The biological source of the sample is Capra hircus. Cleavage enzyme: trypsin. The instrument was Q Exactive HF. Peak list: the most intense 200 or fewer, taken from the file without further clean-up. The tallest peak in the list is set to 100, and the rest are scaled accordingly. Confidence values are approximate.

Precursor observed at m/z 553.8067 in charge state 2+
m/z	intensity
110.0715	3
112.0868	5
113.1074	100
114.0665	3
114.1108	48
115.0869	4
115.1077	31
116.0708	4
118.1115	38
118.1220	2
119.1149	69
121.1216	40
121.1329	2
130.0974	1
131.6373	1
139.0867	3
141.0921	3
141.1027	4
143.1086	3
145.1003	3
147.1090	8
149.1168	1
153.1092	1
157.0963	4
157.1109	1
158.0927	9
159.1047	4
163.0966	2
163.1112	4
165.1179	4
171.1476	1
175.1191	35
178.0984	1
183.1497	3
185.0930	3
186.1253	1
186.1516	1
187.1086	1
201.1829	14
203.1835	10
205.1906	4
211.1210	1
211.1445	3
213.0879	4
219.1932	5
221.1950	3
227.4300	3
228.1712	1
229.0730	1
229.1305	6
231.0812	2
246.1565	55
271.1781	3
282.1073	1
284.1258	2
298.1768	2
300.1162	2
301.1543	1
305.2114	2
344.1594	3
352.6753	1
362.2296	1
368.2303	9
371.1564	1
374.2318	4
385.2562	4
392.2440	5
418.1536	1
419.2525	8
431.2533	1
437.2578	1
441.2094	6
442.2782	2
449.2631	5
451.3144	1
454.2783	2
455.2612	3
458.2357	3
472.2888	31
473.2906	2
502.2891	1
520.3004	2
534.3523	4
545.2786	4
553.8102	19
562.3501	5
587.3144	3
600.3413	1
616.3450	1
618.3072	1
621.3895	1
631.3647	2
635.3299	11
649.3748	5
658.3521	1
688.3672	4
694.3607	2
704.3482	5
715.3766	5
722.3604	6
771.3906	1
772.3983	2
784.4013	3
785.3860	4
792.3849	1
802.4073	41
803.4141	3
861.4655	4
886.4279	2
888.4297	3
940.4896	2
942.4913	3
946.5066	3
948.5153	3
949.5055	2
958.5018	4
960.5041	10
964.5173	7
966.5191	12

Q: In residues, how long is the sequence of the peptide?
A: Residues: 8.

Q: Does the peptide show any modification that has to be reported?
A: Yes, list an iTRAQ 8-plex tag on the N-terminus.

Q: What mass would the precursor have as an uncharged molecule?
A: 1105.599 Da, found by subtracting 1.00728 from the m/z and multiplying the difference by 2.

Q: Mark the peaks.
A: 175.1191 y1 +R, 246.1565 y2 +A, 458.2357 y4 +PD, 658.3521 y6 +LS, 715.3766 y7 +G, 392.2440 b1 +(itraq8)-S, 449.2631 b2 +G, 562.3501 b3 +L, 649.3748 b4 +S, 861.4655 b6 +PD, 158.0927 y1-17, 229.1305 y2-17, 344.1594 y3-17, 441.2094 y4-17, 431.2533 b2-18, 631.3647 b4-18, 534.3523 a3, 621.3895 a4, 553.8102 prec^2, 284.1258 internal-PDA, 298.1768 internal-LSP, 371.1564 internal-SPDA, 112.0868 imm(R-17), 305.2114 whole tag, 113.1074 tag reporter, 114.1108 tag reporter, 115.1077 tag reporter, 118.1115 tag reporter, 118.1220 tag reporter, 119.1149 tag reporter, 121.1216 tag reporter

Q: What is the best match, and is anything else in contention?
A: (itraq8)-SGLSPDAR 98%